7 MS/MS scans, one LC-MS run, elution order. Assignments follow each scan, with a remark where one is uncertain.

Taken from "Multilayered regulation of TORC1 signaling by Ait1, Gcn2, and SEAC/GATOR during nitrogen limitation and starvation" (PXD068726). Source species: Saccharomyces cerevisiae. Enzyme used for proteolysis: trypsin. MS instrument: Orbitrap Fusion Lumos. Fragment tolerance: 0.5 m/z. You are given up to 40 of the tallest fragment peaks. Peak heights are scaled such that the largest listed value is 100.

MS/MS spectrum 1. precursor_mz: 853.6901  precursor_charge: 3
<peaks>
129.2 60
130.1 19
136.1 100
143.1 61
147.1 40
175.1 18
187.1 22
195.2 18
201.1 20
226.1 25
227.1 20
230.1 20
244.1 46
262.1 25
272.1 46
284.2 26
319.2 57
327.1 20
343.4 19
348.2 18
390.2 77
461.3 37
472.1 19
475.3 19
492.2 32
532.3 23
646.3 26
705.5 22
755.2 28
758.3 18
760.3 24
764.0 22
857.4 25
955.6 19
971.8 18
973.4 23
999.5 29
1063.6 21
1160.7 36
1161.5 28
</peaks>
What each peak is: 147.1 [y1], 262.1 [y2], 319.2 [y3], 390.2 [y4], 461.3 [y5], 532.3 [y6], 646.3 [y7], 760.3 [y8], 1160.7 [y12], 143.1 [b2], 272.1 [b3], 758.3 [b9], 129.2 [y1-H2O], 857.4 [y9-NH3], 999.5 [b12-H3PO4], 244.1 [a3], 1161.5 [y12 13C]
Candidate peptides:
1. AAEAGETGAATS[Phospho]ATEGDNNNNAAAGDK at M+1, probability 40%
2. AAEAGETGAAT[Phospho]SATEGDNNNNAAAGDK at M+1, probability 30%
3. AAEAGETGAATSAT[Phospho]EGDNNNNAAAGDK at M+1, probability 20%
4. AAEAGET[Phospho]GAATSATEGDNNNNAAAGDK at M+1, probability 5%

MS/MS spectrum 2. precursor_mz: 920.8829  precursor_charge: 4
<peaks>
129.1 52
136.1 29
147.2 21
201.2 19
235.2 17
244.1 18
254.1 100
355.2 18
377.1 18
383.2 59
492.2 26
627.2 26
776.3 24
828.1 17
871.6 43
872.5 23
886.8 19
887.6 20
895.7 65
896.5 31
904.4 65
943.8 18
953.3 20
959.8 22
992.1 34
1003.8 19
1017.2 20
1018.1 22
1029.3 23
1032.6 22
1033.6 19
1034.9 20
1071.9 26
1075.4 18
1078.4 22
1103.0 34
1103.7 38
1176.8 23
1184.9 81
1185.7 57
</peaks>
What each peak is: 147.2 [y1], 776.3 [y6], 904.4 [y7], 1032.6 [y8], 895.7 [y15^2+], 959.8 [y16^2+], 1017.2 [y17^2+], 1103.0 [y19^2+], 1184.9 [y20^2+], 828.1 [y21^3+], 953.3 [y24^3+], 1034.9 [y26^3+], 129.1 [y1-H2O], 244.1 [y2-NH3], 896.5 [parent-H3PO4^4+], 136.1 [imm. Y]
Candidate peptides:
1. S[Phospho]S[Phospho]DEEDFNDIYGDDKPTTTEEVKKEEEQNK at M+1, probability 65%
2. S[Phospho]SDEEDFNDIY[Phospho]GDDKPTTTEEVKKEEEQNK at M+1, probability 10%
3. SS[Phospho]DEEDFNDIY[Phospho]GDDKPTTTEEVKKEEEQNK at M+1, probability 10%

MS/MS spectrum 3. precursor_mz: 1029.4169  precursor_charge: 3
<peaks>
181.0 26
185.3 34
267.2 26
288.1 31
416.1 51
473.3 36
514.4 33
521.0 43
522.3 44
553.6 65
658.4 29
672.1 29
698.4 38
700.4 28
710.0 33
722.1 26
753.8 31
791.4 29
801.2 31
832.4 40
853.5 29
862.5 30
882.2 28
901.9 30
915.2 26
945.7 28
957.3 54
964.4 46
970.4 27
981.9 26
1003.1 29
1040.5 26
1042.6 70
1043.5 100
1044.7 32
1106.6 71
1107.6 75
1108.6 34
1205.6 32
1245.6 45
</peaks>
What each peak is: nothing assigned
Candidate peptides: no peptide assigned

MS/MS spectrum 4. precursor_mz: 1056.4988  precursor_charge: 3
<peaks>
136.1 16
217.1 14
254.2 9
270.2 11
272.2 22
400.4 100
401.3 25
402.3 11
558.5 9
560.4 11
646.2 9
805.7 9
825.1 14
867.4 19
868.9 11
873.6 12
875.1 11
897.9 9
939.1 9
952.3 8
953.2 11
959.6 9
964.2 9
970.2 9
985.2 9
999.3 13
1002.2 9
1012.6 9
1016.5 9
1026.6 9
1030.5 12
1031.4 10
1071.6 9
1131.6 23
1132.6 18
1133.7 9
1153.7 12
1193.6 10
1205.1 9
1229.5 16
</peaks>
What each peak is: 400.4 [y3], 867.4 [y8], 1030.5 [y9], 1193.6 [y10], 270.2 [b2], 1229.5 [b10], 873.6 [b15^2+], 1012.6 [y9-H2O], 1016.5 [b9-H3PO4], 1131.6 [b10-H3PO4], 136.1 [imm. Y], 401.3 [y3 13C], 1132.6 [b10-H3PO4 13C]
Candidate peptides:
1. RLS[Phospho]SLSEFNDPFSNAEVYYGPPTDPRK at M+1, probability 30%
2. RLSS[Phospho]LSEFNDPFSNAEVYYGPPTDPRK at M+1, probability 30%
3. RLSSLS[Phospho]EFNDPFSNAEVYYGPPTDPRK at M+1, probability 25%

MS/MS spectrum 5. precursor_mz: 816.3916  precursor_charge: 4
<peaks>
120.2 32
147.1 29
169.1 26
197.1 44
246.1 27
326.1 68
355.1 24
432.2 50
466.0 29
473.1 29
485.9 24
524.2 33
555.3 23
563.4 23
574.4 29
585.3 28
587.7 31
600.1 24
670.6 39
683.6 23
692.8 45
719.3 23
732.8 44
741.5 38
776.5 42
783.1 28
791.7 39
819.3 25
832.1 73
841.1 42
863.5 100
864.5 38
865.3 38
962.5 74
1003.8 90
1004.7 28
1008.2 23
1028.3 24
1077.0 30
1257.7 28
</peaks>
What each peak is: 147.1 [y1], 246.1 [y2], 432.2 [y4], 574.4 [y6], 776.5 [y8], 863.5 [y9], 962.5 [y10], 555.3 [y11^2+], 841.1 [b15^2+], 1003.8 [b18^2+], 1077.0 [b19^2+], 563.4 [b10-H2O^2+], 692.8 [b13-H3PO4^2+], 741.5 [b14-H3PO4^2+], 832.1 [b15-H2O^2+], 1028.3 [b19-H3PO4^2+], 197.1 [a2], 791.7 [parent-H3PO4^4+], 120.2 [imm. F], 864.5 [y9 13C]
Candidate peptides:
1. HSQSRAFLSEDGS[Phospho]PTPVEFFVSSDAASVVK at M+1, probability 30%
2. HSQSRAFLS[Phospho]EDGSPTPVEFFVSSDAASVVK at M+1, probability 20%
3. HS[Phospho]QSRAFLSEDGSPTPVEFFVSSDAASVVK at M+1, probability 20%
4. HSQS[Phospho]RAFLSEDGSPTPVEFFVSSDAASVVK at M+1, probability 15%

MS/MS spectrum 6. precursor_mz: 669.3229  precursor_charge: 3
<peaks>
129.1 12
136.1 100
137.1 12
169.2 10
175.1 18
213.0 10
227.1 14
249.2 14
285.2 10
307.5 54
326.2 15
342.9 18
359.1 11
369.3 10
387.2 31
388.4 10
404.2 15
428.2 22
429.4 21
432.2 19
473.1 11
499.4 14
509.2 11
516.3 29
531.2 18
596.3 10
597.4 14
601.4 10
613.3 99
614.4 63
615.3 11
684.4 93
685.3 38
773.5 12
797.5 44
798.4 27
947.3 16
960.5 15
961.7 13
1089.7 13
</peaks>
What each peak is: 175.1 [y1], 387.2 [y3], 516.3 [y4], 613.3 [y5], 307.5 [y5^2+], 684.4 [y6], 342.9 [y6^2+], 797.5 [y7], 960.5 [y8], 1089.7 [y9], 369.3 [y3-H2O], 432.2 [b4-H3PO4], 531.2 [b5-H3PO4], 947.3 [b9-H3PO4], 136.1 [imm. Y], 388.4 [y3 13C], 685.3 [y6 13C], 798.4 [y7 13C]
Candidate peptides:
1. T[Phospho]NSFVGTEEYIAPEVIR at M+1, probability 75%
2. TNS[Phospho]FVGTEEYIAPEVIR at M+1, probability 20%

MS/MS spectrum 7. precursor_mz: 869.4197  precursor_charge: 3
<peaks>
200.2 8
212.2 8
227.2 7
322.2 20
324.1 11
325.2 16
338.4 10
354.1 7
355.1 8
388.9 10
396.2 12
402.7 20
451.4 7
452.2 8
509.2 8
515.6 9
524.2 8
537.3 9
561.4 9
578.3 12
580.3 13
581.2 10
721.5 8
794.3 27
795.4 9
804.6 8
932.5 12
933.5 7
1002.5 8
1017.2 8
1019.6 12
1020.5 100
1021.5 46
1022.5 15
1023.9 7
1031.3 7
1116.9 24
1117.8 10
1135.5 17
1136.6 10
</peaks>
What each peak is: 322.2 [y2], 451.4 [y3], 580.3 [y4], 1020.5 [y8], 1135.5 [y9], 212.2 [b2], 325.2 [b3], 396.2 [b4], 509.2 [b5], 578.3 [b6-H3PO4], 804.6 [b8-H3PO4], 932.5 [b9-H3PO4], 1002.5 [y8-H2O or a9], 933.5 [b9-H3PO4 13C], 1021.5 [y8 13C], 1136.6 [y9 13C]
Candidate peptides:
1. NPLALS[Phospho]PEQLAQQDPETLEEFR at M+1, probability 99%